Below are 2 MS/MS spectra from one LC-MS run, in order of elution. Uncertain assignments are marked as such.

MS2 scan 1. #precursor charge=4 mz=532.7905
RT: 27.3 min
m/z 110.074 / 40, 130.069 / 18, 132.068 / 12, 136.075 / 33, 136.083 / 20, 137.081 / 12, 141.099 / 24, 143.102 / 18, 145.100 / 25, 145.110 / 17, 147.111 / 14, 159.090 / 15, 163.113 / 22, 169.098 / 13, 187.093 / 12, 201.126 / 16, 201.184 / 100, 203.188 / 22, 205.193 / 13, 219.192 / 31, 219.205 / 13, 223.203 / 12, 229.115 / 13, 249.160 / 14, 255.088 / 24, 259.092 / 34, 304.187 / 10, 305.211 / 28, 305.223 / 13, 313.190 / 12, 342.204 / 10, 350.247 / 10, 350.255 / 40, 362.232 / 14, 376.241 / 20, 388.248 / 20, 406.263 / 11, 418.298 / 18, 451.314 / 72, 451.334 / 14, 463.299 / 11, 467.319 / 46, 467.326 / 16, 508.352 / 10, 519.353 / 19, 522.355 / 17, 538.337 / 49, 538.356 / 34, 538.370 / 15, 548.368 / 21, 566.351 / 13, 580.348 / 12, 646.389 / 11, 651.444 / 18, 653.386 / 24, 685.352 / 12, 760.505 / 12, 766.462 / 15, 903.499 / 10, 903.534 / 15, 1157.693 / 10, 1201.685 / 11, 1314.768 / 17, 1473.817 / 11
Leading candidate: unidentified

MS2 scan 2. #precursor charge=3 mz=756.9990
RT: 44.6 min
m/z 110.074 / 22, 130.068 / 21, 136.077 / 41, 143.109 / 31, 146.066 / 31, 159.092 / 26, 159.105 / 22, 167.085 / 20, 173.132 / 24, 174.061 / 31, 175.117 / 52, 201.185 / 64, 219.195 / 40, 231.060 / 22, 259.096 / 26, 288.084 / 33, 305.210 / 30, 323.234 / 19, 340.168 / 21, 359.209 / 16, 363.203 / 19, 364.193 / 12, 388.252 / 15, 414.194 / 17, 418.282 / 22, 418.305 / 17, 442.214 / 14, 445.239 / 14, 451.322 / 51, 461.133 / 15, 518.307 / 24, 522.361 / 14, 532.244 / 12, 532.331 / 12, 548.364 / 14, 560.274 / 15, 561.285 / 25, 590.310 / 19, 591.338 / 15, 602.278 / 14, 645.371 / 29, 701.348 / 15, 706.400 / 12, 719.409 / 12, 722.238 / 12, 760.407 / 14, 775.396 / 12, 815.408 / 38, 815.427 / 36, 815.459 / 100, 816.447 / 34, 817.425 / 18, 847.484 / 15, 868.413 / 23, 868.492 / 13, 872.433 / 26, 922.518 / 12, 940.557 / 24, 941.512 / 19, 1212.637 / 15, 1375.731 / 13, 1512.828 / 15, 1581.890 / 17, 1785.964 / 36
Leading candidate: (ac)-MDDGMDTSPSIFDPQNLSTR
How sure: 45%
Alternative assignments: none in contention
Annotated peaks: [(174.06, "b1"), (175.12, "y1"), (363.20, "y3"), (461.13, "b4"), (701.35, "y6-NH3"), (815.43, "y7")]

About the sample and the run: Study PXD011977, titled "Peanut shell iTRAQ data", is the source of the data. Sample organism: Arachis hypogaea. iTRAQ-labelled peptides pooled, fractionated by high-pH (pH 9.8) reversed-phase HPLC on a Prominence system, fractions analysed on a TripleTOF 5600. Sample details: run type: fraction series; material: shell; extract: high-pH reversed-phase peptide fraction; itraq channels: mixed treatment conditions. Peptides were produced with trypsin as the protease. Measurements were performed with TripleTOF 5600 as the instrument.